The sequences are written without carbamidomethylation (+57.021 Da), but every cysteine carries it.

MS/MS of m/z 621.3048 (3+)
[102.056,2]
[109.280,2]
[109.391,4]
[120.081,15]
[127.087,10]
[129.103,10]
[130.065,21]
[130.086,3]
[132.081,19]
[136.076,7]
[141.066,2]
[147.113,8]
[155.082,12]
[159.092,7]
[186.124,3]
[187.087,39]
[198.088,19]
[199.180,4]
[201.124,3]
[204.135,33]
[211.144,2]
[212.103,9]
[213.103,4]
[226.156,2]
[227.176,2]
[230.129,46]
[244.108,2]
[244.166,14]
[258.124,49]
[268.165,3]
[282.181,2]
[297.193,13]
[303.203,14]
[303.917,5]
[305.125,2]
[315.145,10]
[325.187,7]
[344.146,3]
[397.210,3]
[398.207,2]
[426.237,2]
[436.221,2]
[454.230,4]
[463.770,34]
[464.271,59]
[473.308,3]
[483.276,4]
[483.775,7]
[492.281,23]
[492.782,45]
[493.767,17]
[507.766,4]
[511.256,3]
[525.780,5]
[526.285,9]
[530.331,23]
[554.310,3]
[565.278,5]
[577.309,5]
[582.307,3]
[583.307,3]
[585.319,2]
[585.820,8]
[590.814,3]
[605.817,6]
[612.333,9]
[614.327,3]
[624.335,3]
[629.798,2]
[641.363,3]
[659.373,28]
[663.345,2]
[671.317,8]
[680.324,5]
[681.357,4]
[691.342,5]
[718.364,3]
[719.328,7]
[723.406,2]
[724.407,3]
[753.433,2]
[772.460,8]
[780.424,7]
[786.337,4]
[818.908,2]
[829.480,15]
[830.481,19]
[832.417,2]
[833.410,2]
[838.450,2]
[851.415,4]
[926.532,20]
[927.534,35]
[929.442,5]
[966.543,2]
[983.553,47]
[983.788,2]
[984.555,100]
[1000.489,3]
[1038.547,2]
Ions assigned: a1 102.056; imm. F 120.081; y1-H2O 129.103; y1-NH3 130.086; y1 147.113; y11++ 605.817; y13++ 691.342; y6 718.364; y8 929.442; y9 1000.489
Best candidate: EGFFGNPLAPNPADKCK
Probability: 0.90
Chemical formula: C83H124N22O25S | Precursor mass error: +5.2 ppm | Intensity explained: 6% | Bonds covered: 6 of 16 | Protein's organism: Mus musculus | Observed mass: 1860.893 Da | Residues the ladder does not order: E1-F4, G5-N6, P7-L8, P10-N11, P12-C16
Likely also present: AWGPGLEGGIVGK, charge 2, m/z 620.84; its peaks: y2 204.135; b2 258.124; y3 303.203; b3 315.145; y5 473.308; y6 530.331; b6 582.307; y7 659.373; y8 772.460; y9 829.480; y10 926.532; y11 983.553

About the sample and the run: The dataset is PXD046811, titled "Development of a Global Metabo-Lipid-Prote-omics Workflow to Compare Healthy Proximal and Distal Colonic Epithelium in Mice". Origin (species): Mus musculus. Conditions of this sample: genotype: wild type; health: healthy. The proteins underwent trypsin digestion. For these measurements the instrument was Q Exactive HF-X and fragmentation was done by HCD.